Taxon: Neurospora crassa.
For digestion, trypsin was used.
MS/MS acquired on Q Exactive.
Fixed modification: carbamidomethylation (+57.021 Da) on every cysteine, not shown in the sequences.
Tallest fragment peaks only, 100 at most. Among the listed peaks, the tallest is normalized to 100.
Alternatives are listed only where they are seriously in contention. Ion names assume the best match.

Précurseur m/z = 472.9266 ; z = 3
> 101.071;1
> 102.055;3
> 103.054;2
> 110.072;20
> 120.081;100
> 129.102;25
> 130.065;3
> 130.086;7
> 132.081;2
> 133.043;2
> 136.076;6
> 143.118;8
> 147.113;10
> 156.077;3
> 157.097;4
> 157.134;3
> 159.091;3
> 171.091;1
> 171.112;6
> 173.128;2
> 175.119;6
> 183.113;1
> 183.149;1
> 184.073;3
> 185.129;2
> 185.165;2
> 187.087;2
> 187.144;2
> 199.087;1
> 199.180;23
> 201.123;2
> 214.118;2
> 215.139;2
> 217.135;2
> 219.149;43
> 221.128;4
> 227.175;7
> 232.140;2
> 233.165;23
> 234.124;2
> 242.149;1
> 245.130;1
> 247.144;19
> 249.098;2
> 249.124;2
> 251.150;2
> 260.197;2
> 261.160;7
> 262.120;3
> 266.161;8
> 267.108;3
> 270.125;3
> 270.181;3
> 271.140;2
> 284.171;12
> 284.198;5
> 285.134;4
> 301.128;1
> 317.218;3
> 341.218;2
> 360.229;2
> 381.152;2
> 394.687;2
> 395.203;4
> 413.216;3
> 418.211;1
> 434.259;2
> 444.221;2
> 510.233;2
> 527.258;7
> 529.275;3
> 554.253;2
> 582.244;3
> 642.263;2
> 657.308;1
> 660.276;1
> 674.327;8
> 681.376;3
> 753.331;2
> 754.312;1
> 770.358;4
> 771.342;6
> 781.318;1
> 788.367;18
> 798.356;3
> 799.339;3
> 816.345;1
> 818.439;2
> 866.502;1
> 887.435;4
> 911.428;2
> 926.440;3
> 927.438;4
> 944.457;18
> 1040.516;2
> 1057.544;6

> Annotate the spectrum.
147.113 → y1 +K
284.171 → y2 +H
413.216 → y3 +E
527.258 → y4 +N
674.327 → y5 +F
788.367 → y6 +N
394.687 → y6++
887.435 → y7 +V
444.221 → y7++
944.457 → y8 +G
1057.544 → y9 +L
529.275 → y9++
247.144 → b2 +VF
360.229 → b3 +I
129.102 → y1-H2O
130.086 → y1-NH3
266.161 → y2-H2O
395.203 → y3-H2O
510.233 → y4-NH3
657.308 → y5-NH3
770.358 → y6-H2O
771.342 → y6-NH3
926.440 → y8-H2O
927.438 → y8-NH3
1040.516 → y9-NH3
219.149 → a2
143.118 → internal LG-CO
157.097 → internal GV
171.112 → internal LG
199.180 → internal IL-CO
214.118 → internal VN
227.175 → internal IL
233.165 → internal FI-CO
234.124 → internal NF-CO
249.098 → internal EH-H2O
261.160 → internal FI
262.120 → internal NF
267.108 → internal EH
270.181 → internal LGV
271.140 → internal GVN
284.198 → internal ILG
381.152 → internal NEH
418.211 → internal GVNF
102.055 → E immonium
110.072 → H immonium
120.081 → F immonium

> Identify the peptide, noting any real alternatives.
VFILGVNFNEHK
Posterior probability: 99%

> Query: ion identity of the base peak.
The peak at m/z 120.081 comes from F immonium, that is, the immonium ion of phenylalanine.

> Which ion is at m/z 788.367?
The ion y6 accounts for m/z 788.367: the last 6 residues (NFNEHK), charge 1+.

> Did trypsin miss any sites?
There are none.

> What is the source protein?
Small ribosomal subunit protein uS13m (sws2, Q7S2C2), residues 2 to 13.